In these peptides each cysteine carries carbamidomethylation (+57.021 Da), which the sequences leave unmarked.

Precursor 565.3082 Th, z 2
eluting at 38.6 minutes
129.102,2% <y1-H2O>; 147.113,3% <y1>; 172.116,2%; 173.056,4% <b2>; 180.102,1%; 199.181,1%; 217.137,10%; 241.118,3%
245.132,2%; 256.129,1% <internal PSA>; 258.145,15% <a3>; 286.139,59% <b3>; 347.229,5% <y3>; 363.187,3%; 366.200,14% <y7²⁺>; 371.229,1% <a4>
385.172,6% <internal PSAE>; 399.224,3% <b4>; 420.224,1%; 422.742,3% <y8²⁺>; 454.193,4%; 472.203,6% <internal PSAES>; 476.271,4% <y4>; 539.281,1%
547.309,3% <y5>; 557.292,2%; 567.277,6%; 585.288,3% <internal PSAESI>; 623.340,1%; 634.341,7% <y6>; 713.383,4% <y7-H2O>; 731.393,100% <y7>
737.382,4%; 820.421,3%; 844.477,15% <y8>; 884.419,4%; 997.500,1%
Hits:
1. DGLLPSAESIK, high, 99%
PTMs: none; Theoretical neutral mass: 1128.6027 Da; Mass error: -0.7 ppm; Matched intensity: 84%; Measured neutral mass: 1128.602 Da

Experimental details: The sample: run type: standard. Precursor fragmentation: HCD. Material: synthetic peptides.